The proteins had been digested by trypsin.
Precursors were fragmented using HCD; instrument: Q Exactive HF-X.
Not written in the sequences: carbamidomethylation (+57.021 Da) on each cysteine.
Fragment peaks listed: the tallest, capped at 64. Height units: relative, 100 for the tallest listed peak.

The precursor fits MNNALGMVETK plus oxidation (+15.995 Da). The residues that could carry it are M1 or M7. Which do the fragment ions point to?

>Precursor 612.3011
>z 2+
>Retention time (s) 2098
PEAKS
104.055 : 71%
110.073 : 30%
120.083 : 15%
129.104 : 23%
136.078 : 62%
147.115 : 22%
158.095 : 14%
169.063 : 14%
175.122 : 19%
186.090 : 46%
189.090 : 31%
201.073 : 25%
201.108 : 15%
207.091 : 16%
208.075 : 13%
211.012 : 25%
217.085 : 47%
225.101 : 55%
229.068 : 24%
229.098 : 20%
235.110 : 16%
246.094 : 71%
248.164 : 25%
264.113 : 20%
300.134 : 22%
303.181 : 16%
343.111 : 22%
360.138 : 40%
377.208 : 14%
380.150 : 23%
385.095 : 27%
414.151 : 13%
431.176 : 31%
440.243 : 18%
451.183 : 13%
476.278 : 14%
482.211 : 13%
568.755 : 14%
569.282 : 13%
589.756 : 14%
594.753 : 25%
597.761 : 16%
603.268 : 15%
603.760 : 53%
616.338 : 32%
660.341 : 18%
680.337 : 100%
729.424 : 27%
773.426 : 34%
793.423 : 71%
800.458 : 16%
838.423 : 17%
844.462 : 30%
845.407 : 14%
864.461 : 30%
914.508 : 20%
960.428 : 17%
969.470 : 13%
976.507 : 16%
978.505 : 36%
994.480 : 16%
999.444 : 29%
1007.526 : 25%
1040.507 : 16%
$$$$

b2 at 246.094, y6 at 680.337 and y7 at 793.423: consistent with M7, not with M1. The site turns out to be M7: MNNALGM[+15.9949]VETK.

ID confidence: 0.99
Fragment assignments: 104.055 M immonium, 129.104 y1-18, 147.115 y1, 229.068 b2-17, 246.094 b2, 248.164 y2, 300.134 int NNA, 343.111 b3-17, 360.138 b3, 377.208 y3, 414.151 b4-17, 431.176 b4, 476.278 y4, 616.338 y6-64, 680.337 y6, 729.424 y7-64, 793.423 y7, 800.458 y8-64, 864.461 y8, 914.508 y9-64, 978.505 y9